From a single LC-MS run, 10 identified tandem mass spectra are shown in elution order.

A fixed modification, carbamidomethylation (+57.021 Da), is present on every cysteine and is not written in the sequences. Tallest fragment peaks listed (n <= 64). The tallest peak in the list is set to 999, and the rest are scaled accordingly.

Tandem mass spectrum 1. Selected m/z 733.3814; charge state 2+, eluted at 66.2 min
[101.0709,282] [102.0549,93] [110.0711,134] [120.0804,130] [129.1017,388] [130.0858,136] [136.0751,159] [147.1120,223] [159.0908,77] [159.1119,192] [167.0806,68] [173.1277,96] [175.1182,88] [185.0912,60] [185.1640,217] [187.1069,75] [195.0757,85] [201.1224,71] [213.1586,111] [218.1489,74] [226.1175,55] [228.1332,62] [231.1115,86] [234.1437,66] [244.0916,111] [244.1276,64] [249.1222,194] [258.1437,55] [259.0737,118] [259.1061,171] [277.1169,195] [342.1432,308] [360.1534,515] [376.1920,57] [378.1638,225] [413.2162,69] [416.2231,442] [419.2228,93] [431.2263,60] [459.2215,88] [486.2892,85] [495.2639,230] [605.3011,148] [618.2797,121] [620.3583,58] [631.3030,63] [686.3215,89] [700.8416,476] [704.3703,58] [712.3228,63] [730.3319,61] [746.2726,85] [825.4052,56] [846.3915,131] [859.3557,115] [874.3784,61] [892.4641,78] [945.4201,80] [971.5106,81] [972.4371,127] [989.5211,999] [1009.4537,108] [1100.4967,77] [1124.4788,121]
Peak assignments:
101.0709 immonium Q
102.0549 a1
120.0804 immonium F
129.1017 y1-H2O
130.0858 y1-NH3
147.1120 y1
249.1222 a2
259.1061 b2-H2O
277.1169 b2
360.1534 b3-H2O
378.1638 b3
459.2215 b4-H2O
495.2639 y10++
620.3583 y6
631.3030 b6
846.3915 b8
892.4641 y9
971.5106 y10-H2O
989.5211 y10
Peptide: EFTVPGSQSTATIK [very high]
Cleavages seen: 7 of 13; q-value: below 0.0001
Looks chimeric with: IVQDYLDSDPSGR [z=2] - y1 175.1182, b2 213.1586, y4 416.2231, y6 618.2797, y9 1009.4537, y10 1124.4788

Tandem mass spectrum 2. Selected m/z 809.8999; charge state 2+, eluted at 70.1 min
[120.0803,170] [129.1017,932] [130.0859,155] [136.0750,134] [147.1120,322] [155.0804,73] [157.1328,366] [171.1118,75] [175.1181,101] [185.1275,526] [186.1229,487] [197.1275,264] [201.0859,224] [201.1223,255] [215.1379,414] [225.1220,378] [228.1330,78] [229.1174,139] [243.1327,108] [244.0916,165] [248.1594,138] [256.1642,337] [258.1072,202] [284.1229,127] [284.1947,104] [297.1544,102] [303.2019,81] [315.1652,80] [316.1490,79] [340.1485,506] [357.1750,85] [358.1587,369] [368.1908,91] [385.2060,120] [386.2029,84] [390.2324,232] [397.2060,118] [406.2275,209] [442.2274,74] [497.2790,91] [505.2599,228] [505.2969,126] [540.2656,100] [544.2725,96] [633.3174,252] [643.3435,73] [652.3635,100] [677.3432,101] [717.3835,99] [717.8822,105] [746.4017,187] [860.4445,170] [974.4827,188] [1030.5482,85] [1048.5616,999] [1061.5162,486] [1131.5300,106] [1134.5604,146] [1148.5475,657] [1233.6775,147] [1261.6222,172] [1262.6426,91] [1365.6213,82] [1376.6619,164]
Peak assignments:
129.1017 y1-H2O
130.0859 y1-NH3
147.1120 y1
215.1379 a2
225.1220 b2-H2O
243.1327 b2
303.2019 y3
316.1490 int(DLS)
340.1485 b3-H2O
357.1750 int(LQD)
358.1587 b3
390.2324 y4
505.2599 y5
540.2656 b5-H2O
633.3174 y6
746.4017 y7
860.4445 y8
974.4827 y9
1061.5162 y10
1131.5300 y11-NH3
1148.5475 y11
1261.6222 y12
1376.6619 y13
Peptide: ELDLSSNNLQDSGVK [very high]
Cleavages seen: 12 of 14; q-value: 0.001
Looks chimeric with: ALAEGKPGELFVGTTK [z=2] - b2 185.1275, y2 248.1594, b3 256.1642, b4 385.2060, y4 406.2275, b5 442.2274, y5 505.2969, y6 652.3635, y10 1048.5616, y12 1233.6775

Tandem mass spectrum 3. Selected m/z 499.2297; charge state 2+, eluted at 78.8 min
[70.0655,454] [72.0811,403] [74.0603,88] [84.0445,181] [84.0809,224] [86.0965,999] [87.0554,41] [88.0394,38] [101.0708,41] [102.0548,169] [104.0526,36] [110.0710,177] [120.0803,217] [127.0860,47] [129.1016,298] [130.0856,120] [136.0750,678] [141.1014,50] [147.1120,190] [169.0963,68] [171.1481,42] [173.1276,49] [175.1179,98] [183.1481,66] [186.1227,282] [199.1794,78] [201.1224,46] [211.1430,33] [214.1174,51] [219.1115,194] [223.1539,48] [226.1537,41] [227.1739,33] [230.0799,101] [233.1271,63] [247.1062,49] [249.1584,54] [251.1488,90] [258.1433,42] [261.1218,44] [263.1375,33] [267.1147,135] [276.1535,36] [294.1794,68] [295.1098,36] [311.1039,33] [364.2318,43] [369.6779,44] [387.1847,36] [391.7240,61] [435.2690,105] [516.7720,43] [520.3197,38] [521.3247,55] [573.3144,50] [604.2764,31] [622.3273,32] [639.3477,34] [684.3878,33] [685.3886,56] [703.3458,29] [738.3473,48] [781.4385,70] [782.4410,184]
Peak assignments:
72.0811 immonium V
84.0809 immonium K-NH3
104.0526 immonium M
120.0803 immonium F
129.1016 y1-H2O
130.0856 y1-NH3
136.0750 immonium Y
147.1120 y1
267.1147 a2
294.1794 y2
295.1098 b2
604.2764 y4
639.3477 y5-CH4SO
703.3458 y5
Peptide: YMVYM[+15.9949]FK [very high]
Cleavages seen: 4 of 6; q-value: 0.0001

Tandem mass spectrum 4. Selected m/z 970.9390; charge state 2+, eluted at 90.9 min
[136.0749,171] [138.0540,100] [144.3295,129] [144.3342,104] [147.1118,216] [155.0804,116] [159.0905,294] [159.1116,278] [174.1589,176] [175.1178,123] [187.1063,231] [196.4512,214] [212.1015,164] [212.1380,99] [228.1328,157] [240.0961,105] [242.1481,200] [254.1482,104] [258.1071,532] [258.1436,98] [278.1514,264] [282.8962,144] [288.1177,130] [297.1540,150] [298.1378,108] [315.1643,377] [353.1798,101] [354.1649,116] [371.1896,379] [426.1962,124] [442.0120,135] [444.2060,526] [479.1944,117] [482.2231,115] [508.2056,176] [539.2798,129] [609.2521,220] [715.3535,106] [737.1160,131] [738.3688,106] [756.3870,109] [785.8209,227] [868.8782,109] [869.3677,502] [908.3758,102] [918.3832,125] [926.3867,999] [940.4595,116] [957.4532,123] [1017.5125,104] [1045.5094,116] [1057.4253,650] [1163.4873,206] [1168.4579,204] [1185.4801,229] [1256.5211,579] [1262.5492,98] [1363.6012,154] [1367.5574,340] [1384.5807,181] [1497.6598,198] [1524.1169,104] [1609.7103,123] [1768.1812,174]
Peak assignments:
136.0749 immonium Y
147.1118 y1
155.0804 int(GP)
159.1116 a2
187.1063 b2
228.1328 int(VQ)
240.0961 int(QE-H2O)
242.1481 int(LQ)
258.1071 int(QE)
278.1514 y2
297.1540 b3-H2O
298.1378 b3-NH3
315.1643 b3
353.1798 int(QEL-H2O)
371.1896 int(QEL)
426.1962 b4-H2O
444.2060 b4
508.2056 y4
539.2798 b5-H2O
609.2521 y5
738.3688 b7-H2O
756.3870 b7
868.8782 y15-H2O++
869.3677 y7
908.3758 y8-H2O
926.3867 y8
1057.4253 y9
1168.4579 y10-NH3
1185.4801 y10
1256.5211 y11
1367.5574 y12-NH3
1384.5807 y12
1497.6598 y13
Peptide: SVQELQAQMGPYTDDMK [very high]
Cleavages seen: 13 of 16; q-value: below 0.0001

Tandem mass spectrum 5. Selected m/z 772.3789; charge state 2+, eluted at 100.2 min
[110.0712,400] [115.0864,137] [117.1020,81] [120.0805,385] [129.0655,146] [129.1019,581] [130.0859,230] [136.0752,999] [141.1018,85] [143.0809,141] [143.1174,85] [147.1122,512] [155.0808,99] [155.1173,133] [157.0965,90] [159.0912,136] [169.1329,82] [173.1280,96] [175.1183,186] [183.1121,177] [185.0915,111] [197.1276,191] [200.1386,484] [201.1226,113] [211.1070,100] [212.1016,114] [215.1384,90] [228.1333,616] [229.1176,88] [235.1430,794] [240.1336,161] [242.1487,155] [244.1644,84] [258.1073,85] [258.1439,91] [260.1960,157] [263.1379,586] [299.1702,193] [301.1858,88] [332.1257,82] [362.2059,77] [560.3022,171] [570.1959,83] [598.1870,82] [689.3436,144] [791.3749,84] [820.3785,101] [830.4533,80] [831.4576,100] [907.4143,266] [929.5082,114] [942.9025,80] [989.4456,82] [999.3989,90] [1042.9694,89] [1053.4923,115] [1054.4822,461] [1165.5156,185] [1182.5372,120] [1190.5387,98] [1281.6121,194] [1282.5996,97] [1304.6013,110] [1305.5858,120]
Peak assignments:
120.0805 immonium F
129.1019 y1-H2O
130.0859 y1-NH3
136.0752 immonium Y
147.1122 y1
200.1386 int(VQ-CO)
228.1333 int(VQ)
235.1430 a2
242.1487 int(QL)
260.1960 y2
263.1379 b2
362.2059 b3
560.3022 y5
689.3436 y6
820.3785 y7
907.4143 y8
1054.4822 y9
1165.5156 y10-NH3
1182.5372 y10
1281.6121 y11
Peptide: YVVQFSMEGDQLK [very high]
Cleavages seen: 9 of 12; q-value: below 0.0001

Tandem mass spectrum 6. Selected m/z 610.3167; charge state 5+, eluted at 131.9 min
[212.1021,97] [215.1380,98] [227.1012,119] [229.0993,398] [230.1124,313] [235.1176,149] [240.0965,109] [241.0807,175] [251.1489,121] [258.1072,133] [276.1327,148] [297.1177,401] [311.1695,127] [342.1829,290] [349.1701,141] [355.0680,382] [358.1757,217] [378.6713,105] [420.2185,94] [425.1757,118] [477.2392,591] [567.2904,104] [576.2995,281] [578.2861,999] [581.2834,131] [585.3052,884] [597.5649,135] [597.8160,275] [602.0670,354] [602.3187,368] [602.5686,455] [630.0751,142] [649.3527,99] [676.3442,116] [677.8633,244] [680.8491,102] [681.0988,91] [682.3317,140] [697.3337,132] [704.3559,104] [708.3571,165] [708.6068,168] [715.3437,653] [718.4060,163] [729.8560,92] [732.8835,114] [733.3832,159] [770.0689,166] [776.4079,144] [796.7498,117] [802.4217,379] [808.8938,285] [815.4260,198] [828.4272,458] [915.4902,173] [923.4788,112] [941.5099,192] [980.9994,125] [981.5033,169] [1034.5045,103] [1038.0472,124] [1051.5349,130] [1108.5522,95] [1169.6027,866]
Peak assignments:
212.1021 int(TQ-H2O)
227.1012 int(EP)
229.0993 int(PM)
230.1124 int(TQ)
235.1176 int(PH)
240.0965 int(QE-H2O)
251.1489 int(HL)
258.1072 int(QE)
276.1327 int(FQ)
311.1695 b3-H2O
342.1829 int(PMI)
349.1701 y7-H2O++
358.1757 y7++
420.2185 y4
477.2392 y5
576.2995 y11-H2O++
578.2861 y6
585.3052 y11++
649.3527 y12++
677.8633 y13++
697.3337 y7-H2O
715.3437 y7
732.8835 y14-H2O++
733.3832 y14-NH3++
770.0689 y21+++
802.4217 y22+++
815.4260 y15++
828.4272 y8
915.4902 y17++
941.5099 y9
980.9994 y18++
981.5033 y18++ M+1
1169.6027 y11
Peptide: VTQGQEPPHLMSLFQGKPMIIHTGGTSR [very high]
Cleavages seen: 14 of 27; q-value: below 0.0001

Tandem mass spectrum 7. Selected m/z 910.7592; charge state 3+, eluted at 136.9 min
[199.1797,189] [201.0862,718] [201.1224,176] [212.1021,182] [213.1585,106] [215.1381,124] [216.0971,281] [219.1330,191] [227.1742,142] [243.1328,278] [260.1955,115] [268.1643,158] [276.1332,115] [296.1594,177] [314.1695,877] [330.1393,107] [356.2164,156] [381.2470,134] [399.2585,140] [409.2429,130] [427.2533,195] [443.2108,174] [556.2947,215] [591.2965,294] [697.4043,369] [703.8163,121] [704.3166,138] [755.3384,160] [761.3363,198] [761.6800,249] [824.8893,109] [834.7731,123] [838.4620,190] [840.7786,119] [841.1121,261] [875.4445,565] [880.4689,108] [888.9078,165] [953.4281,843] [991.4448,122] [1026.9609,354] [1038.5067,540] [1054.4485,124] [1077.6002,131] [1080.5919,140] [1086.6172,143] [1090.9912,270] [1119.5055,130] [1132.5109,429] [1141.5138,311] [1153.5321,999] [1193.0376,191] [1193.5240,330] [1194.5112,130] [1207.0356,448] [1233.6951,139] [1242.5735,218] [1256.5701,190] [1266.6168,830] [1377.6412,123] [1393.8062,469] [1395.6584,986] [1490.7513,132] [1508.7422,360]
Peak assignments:
201.1224 y2-H2O
219.1330 y2
703.8163 b13++
704.3166 b13++ M+1
888.9078 b17++
953.4281 b18++
991.4448 b9
1026.9609 b19++
1090.9912 b20++
1132.5109 b21-H2O++
1141.5138 b21++
1207.0356 b22++
1256.5701 b23++
Peptide: RFISAADDDSDGRIGAEEFQTMVLS [high]
Cleavages seen: 9 of 24; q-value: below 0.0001
Looks chimeric with: EALIEIDYGNLSEDLK [z=2] - b2 201.0862, y2 260.1955, b3 314.1695, b4 427.2533, b5 556.2947, y5 591.2965, y8 875.4445, y9 1038.5067, y10 1153.5321, y11 1266.6168, y12 1395.6584, y13 1508.7422

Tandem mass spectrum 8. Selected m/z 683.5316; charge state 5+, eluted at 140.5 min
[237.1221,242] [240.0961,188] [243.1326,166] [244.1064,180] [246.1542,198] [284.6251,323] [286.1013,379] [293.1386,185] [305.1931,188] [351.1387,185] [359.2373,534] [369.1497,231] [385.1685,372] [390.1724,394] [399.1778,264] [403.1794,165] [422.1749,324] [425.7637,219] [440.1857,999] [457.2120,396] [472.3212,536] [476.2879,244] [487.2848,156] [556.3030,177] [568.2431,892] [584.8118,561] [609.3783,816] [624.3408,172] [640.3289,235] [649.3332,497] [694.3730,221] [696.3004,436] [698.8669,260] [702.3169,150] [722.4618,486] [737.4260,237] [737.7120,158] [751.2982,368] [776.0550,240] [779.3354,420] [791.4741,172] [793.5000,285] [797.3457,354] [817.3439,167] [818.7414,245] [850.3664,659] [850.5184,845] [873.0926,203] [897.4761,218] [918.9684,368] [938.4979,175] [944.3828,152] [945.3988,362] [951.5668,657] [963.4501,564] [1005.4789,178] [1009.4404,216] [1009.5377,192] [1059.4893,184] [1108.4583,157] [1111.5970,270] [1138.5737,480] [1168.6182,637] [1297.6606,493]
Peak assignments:
243.1326 int(EI)
246.1542 y2
284.6251 b6++
305.1931 y5++
351.1387 b4-H2O
359.2373 y3
369.1497 b4
390.1724 b8-H2O++
399.1778 b8++
422.1749 b5-H2O
425.7637 y8++
440.1857 b5
472.3212 y4
476.2879 y9++
556.3030 y10++
568.2431 b6
584.8118 y11++
609.3783 y5
640.3289 y12-H2O++
649.3332 y12++
696.3004 b7
698.8669 y13++
722.4618 y6
737.7120 y20+++
776.0550 y21+++
779.3354 b8-H2O
793.5000 y7
797.3457 b8
818.7414 y22+++
850.5184 y8
873.0926 y23+++
951.5668 y9
1009.4404 b18++
1111.5970 y10
1168.6182 y11
1297.6606 y12
Peptide: HGSSAQQTYQDGVRMEEIVEGCTGALHILAR [very high]
Cleavages seen: 20 of 30; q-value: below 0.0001

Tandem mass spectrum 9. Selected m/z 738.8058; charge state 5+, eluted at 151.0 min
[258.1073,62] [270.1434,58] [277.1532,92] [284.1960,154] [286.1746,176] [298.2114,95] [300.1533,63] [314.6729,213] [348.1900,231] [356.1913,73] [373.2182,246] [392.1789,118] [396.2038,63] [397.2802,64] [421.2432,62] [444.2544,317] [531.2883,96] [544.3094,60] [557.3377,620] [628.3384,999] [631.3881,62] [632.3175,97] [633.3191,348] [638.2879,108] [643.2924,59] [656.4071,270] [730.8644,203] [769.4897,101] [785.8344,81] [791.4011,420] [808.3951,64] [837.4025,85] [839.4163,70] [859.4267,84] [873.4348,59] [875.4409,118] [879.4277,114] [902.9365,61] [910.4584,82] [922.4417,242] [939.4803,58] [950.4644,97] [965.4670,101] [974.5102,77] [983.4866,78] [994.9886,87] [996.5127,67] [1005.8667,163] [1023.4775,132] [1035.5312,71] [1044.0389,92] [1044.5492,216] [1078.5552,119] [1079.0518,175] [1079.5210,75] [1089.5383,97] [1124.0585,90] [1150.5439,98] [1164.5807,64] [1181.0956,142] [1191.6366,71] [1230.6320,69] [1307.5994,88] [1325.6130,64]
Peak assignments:
270.1434 int(APT)
284.1960 int(AIV)
286.1746 b3
348.1900 int(LAY)
356.1913 y3-NH3
373.2182 y3
397.2802 int(LVLA)
444.2544 y4
544.3094 b5-H2O
557.3377 y5
631.3881 int(PAIVHI)
656.4071 y6
769.4897 y7
939.4803 y17-NH3++
974.5102 b26+++
996.5127 y18++
1005.8667 y27+++
Peptide: TLAYLLPAIVHIQHQPFLEHGDGPICLVLAPTR [high]
Cleavages seen: 8 of 32; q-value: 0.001

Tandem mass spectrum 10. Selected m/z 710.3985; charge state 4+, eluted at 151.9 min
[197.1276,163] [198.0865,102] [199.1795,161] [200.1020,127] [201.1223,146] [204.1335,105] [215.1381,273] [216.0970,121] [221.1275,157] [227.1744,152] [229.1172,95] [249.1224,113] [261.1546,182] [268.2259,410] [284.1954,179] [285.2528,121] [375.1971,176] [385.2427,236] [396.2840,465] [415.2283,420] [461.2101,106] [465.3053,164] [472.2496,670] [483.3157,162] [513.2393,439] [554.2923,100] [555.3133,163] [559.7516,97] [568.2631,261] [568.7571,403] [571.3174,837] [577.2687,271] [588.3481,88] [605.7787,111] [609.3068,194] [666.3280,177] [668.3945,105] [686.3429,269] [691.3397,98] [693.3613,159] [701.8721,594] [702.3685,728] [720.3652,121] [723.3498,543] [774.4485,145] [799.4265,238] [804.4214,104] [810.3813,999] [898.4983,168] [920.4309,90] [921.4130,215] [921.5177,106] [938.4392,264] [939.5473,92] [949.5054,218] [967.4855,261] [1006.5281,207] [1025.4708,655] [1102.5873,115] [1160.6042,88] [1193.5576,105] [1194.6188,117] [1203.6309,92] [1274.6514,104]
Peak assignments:
261.1546 y2
284.1954 b3
375.1971 y3
385.2427 b4
554.2923 y5-NH3
571.3174 y5
686.3429 y6
799.4265 y7
898.4983 y8
939.5473 b10
1102.5873 y10
1203.6309 y11
Peptide: GLLTPGTSLVLLEAQAATGFVIDPVNNK [high]
Cleavages seen: 11 of 27; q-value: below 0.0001

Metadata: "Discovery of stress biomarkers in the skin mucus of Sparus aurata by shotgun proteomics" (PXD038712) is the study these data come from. This sample is of Sparus aurata origin. Digestion enzyme: trypsin. The mass spectrometer used for acquisition was Q Exactive.